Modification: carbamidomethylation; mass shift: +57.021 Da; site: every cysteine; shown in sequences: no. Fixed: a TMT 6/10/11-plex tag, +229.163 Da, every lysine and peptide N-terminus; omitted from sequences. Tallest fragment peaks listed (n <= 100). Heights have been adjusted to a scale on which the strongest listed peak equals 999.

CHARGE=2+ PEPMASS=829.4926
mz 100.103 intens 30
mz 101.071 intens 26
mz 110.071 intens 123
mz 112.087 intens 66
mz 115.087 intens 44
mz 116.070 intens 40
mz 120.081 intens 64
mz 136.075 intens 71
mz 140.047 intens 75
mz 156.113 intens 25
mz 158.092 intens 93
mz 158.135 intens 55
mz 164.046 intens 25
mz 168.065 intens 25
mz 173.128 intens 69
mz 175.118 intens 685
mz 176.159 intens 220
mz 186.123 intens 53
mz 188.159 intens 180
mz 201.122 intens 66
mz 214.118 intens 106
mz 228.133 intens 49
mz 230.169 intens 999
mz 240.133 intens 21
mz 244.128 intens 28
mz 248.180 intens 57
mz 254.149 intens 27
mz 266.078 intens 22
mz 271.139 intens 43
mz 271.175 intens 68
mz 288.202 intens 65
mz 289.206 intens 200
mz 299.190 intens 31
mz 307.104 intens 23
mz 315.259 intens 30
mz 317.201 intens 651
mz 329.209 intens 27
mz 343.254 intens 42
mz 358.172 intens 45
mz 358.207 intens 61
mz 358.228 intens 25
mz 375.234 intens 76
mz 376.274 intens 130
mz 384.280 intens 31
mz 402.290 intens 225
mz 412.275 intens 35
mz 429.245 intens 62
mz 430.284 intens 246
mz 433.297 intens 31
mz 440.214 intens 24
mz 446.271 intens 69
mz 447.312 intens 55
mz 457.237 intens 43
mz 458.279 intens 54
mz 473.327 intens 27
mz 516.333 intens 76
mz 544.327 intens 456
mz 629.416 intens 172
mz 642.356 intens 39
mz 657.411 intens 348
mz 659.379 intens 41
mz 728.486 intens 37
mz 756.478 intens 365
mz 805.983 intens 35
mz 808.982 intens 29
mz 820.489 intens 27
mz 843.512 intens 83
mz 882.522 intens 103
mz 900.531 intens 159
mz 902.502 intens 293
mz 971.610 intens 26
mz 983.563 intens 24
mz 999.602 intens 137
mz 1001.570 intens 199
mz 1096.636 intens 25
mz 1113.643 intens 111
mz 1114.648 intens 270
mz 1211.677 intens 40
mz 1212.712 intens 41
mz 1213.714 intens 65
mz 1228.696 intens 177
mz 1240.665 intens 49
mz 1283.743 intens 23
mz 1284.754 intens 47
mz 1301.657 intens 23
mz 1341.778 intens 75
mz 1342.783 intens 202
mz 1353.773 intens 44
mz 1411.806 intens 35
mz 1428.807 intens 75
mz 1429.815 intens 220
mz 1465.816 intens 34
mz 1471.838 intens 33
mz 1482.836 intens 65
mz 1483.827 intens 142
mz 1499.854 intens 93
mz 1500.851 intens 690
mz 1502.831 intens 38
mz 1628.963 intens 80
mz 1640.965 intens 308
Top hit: SINLVSGVNVASLR (prob. 99%)
Elemental formula: C69[13C]4H129N20[15N]O22 | Error: -1.2 ppm | Matched intensity: 65% | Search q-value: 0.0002 | Taxon: Nematostella vectensis | Observed mass: 1656.971 Da | Residues the ladder does not order: none
Marked peaks: 175.118 [y1], 288.202 [y2], 375.234 [y3], 446.271 [y4], 659.379 [y6], 902.502 [y9], 1001.570 [y10], 1114.648 [y11], 1228.696 [y12], 1341.778 [y13], 317.201 [b1], 430.284 [b2], 544.327 [b3], 657.411 [b4], 756.478 [b5], 843.512 [b6], 900.531 [b7], 999.602 [b8], 1113.643 [b9], 1212.712 [b10], 1283.743 [b11], 158.092 [y1-17], 271.175 [y2-17], 358.207 [y3-17], 429.245 [y4-17], 642.356 [y6-17], 983.563 [y10-18], 1211.677 [y12-17], 412.275 [b2-18], 882.522 [b7-18], 289.206 [a1], 402.290 [a2], 516.333 [a3], 629.416 [a4], 728.486 [a5], 971.610 [a8], 820.489 [parent-18(2+)], 173.128 [SL-28 internal], 186.123 [VN-28 internal], 201.122 [SL internal], 214.118 [VN internal], 228.133 [IN internal], 244.128 [VSG internal], 271.139 [GVN internal], 358.172 [SGVN internal], 112.087 [Imm-R-17], 230.169 [intact tag]

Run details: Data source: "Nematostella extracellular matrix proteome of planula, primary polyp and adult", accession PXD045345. Organism(s): Nematostella vectensis. Experimental condition: material: decellularized mesoglea (extracellular matrix). Protein digestion was performed with trypsin. Instrument: Q Exactive.